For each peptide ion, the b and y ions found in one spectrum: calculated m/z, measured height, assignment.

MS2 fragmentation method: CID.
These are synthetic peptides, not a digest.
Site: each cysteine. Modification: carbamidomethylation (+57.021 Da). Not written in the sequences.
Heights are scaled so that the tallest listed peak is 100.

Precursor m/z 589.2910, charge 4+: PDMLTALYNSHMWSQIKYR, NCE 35
175.119	1	y1
213.087	20	b2
233.642	1	y3^2
290.184	1	y4^2
327.515	2	y7^3
338.182	5	y2
344.127	20	b3
354.214	1	y5^2
371.195	2	y8^3
397.730	4	y6^2
416.882	6	y9^3
445.892	4	y10^3
457.212	9	b4
466.277	8	y3
483.907	8	y11^3
490.769	5	y7^2
538.261	27	y12^3
556.289	15	y8^2
558.259	5	b5
575.956	34	y13^3
579.361	8	y4
599.635	17	y14^3
622.292	2	b11^2
624.819	17	y9^2
629.296	10	b6
633.317	100	y15^3
668.335	19	y10^2
687.813	2	b12^2
707.420	1	y5
714.692	52	y17^3
725.356	42	y11^2
742.380	13	b7
780.852	2	b13^2
794.452	3	y6
806.888	65	y12^2
824.368	2	b14^2
863.430	43	y13^2
888.398	3	b15^2
898.949	28	y14^2
905.444	2	b8
944.940	1	b16^2
949.473	48	y15^2
980.531	3	y7
1019.487	1	b9
1071.535	1	y17^2
1106.519	1	b10
1111.572	1	y8
1449.706	1	y11
1560.697	1	b13
1612.769	1	y12

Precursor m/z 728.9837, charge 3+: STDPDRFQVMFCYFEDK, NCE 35
262.140	7	y2
269.629	1	y4^2
304.114	6	b3
351.161	1	y5^2
391.182	6	y3
401.167	4	b4
410.185	3	b7^2
431.176	6	y6^2
474.215	24	b8^2
504.710	14	y7^2
523.749	41	b9^2
538.251	17	y4
570.230	26	y8^2
589.269	36	b10^2
619.765	14	y9^2
662.803	43	b11^2
672.295	22	b6
683.794	11	y10^2
701.314	98	y5
742.818	8	b12^2
757.328	4	y11^2
819.363	6	b7
824.350	17	b13^2
835.379	6	y12^2
861.345	36	y6
892.892	2	y13^2
897.884	13	b14^2
941.419	100	y14^2
947.422	17	b8
962.406	21	b15^2
998.932	98	y15^2
1008.413	66	y7
1019.919	7	b16^2
1046.490	20	b9
1049.456	5	y16^2
1139.454	23	y8
1177.531	9	b10
1238.522	10	y9
1324.599	2	b11
1366.581	1	y10
1513.649	1	y11
1647.693	1	b13

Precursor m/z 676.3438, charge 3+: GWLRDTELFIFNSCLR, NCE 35
244.108	19	b2
257.150	1	b4^2
288.203	3	y2
325.158	1	y5^2
357.192	2	b3
365.188	1	b6^2
398.692	7	y6^2
429.709	1	b7^2
448.234	12	y3
455.234	12	y7^2
486.251	7	b8^2
513.293	13	b4
528.768	12	y8^2
535.266	21	y4
559.785	53	b9^2
616.327	100	b10^2
628.320	7	b5
649.309	84	y5
689.861	9	b11^2
700.356	2	y11^2
729.368	2	b6
746.883	22	b12^2
790.399	20	b13^2
796.377	55	y6
858.410	4	b7
870.414	11	b14^2
892.462	18	y14^2
909.461	16	y7
926.956	28	b15^2
971.495	12	b8
985.501	4	y15^2
1056.530	3	y8
1118.563	20	b9
1169.614	1	y9
1231.647	6	b10
1298.656	1	y10
1378.715	1	b11

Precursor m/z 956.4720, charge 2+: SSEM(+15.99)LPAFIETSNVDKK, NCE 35
275.208	2	y2
304.114	1	b3
390.235	3	y3
451.149	5	b4
489.303	1	y4
517.280	1	y9^2
564.233	8	b5
603.346	2	y5
626.333	1	y11^2
661.286	1	b6
674.859	6	y12^2
690.378	5	y6
731.401	4	y13^2
732.323	3	b7
791.426	11	y7
804.919	8	y14^2
869.440	6	y15^2
879.392	6	b8
883.419	1	b16^2
912.956	2	y16^2
920.468	18	y8
992.476	5	b9
1033.552	16	y9
1121.518	3	b10
1180.621	12	y10
1222.566	1	b11
1251.658	5	y11
1309.598	1	b12
1348.711	100	y12
1423.641	1	b13
1461.795	7	y13
1522.709	3	b14
1608.830	1	y14
1637.736	8	b15
1737.873	1	y15
1765.831	1	b16

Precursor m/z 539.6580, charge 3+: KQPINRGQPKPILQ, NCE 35
234.152	1	b4^2
257.161	4	b2
260.160	2	y2
299.700	1	y5^2
348.226	1	y6^2
354.214	1	b3
369.224	1	b6^2
373.245	1	y3
397.735	1	b7^2
412.255	1	y7^2
440.766	1	y8^2
461.764	2	b8^2
467.298	1	b4
470.297	4	y4
510.291	1	b9^2
574.338	2	b10^2
575.838	2	y10^2
581.341	1	b5
598.392	1	y5
622.865	1	b11^2
632.380	1	y11^2
679.407	5	b12^2
680.907	100	y12^2
695.445	4	y6
735.949	50	b13^2
737.442	11	b6
744.936	45	y13^2
794.463	1	b7
880.525	1	y8
922.522	1	b8
1019.574	1	b9
1036.626	1	y9
1150.669	1	y10
1244.722	1	b11

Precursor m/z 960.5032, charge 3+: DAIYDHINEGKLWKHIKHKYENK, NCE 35
277.134	1	y4^2
300.155	6	b3
341.182	1	y5^2
390.198	3	y3
463.219	3	b4
530.301	1	y8^2
536.241	1	b9^2
553.262	19	y4
564.751	1	b10^2
578.246	5	b5
598.830	13	y9^2
628.799	2	b11^2
662.878	10	y10^2
681.357	15	y5
685.341	5	b12^2
715.305	18	b6
755.917	12	y11^2
778.381	8	b13^2
812.460	19	y12^2
818.416	46	y6
828.389	25	b7
842.428	25	b14^2
876.507	6	y13^2
905.018	32	y14^2
910.958	6	b15^2
942.432	21	b8
946.510	21	y7
967.500	13	b16^2
969.539	5	y15^2
1026.561	55	y16^2
1031.547	38	b17^2
1059.595	19	y8
1071.474	21	b9
1083.103	36	y17^2
1100.077	4	b18^2
1128.496	7	b10
1151.632	100	y18^2
1164.124	31	b19^2
1196.653	38	y9
1209.146	55	y19^2
1245.656	11	b20^2
1256.591	17	b11
1290.677	59	y20^2
1310.177	50	b21^2
1324.748	5	y10
1347.219	2	y21^2
1367.198	5	b22^2
1369.675	4	b12
1382.738	1	y22^2
1510.828	2	y11
1555.754	7	b13
1623.912	1	y12
1683.849	5	b14
1809.028	1	y14
1820.908	1	b15
1933.992	1	b16

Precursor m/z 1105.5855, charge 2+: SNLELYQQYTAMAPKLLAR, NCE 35
315.166	1	b3
359.240	5	y3
444.209	4	b4
472.324	8	y4
536.321	1	y10^2
557.293	8	b5
600.419	3	y5
681.882	4	y12^2
697.472	100	y6
720.356	8	b6
745.911	1	y13^2
768.509	73	y7
827.443	18	y14^2
848.415	8	b7
869.927	2	b15^2
883.985	30	y15^2
899.549	52	y8
926.469	1	b16^2
970.587	43	y9
976.473	12	b8
1005.048	18	y17^2
1018.530	2	b18^2
1071.634	63	y10
1139.537	7	b9
1234.698	60	y11
1240.584	4	b10
1311.622	5	b11
1362.756	40	y12
1442.662	7	b12
1490.815	34	y13
1513.699	10	b13
1610.752	1	b14
1653.878	21	y14
1738.847	1	b15
1766.962	5	y15
1851.931	4	b16
1896.005	1	y16
1965.015	3	b17